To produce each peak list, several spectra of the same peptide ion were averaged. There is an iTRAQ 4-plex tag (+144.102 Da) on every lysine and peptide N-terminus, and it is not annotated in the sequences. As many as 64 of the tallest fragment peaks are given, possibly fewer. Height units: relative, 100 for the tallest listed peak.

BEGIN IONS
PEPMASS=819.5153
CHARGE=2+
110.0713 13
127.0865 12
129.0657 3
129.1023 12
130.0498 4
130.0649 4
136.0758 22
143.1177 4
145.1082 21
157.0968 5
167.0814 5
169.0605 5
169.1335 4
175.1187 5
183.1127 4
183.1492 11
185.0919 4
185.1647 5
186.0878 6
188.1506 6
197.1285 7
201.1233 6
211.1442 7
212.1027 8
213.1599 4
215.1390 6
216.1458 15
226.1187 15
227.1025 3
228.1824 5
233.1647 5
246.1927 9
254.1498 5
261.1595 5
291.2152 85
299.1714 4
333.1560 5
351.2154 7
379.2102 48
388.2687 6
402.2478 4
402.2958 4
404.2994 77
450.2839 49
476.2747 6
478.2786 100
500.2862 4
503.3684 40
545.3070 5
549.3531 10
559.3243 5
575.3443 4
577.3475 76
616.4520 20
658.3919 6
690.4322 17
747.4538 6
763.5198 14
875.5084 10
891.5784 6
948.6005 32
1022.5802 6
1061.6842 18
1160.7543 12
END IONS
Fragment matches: 291.2152 y1, 404.2994 y2, 503.3684 y3, 616.4520 y4, 763.5198 y5, 891.5784 y6, 948.6005 y7, 1061.6842 y8, 1160.7543 y9, 216.1458 b1, 379.2102 b2, 478.2786 b3, 577.3475 b4, 690.4322 b5, 747.4538 b6, 875.5084 b7, 1022.5802 b8, 188.1506 a1, 351.2154 a2, 450.2839 a3, 549.3531 a4, 185.1647 int VL-CO, 186.0878 int GQ, 213.1599 int VL, 233.1647 int FL-CO, 261.1595 int FL, 299.1714 int LGQ, 333.1560 int GQF, 136.0758 imm. Y, 145.1082 tag ion
Interpretation: AYVVLGQFLVLK, probability 99%
Formula: C75[13C]6H132N16[15N]2O17 | Backbone bonds with an ion: 11 of 11 | Stretches of unproven order: none

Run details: Species: Plasmodium falciparum. Fragmentation was done with HCD.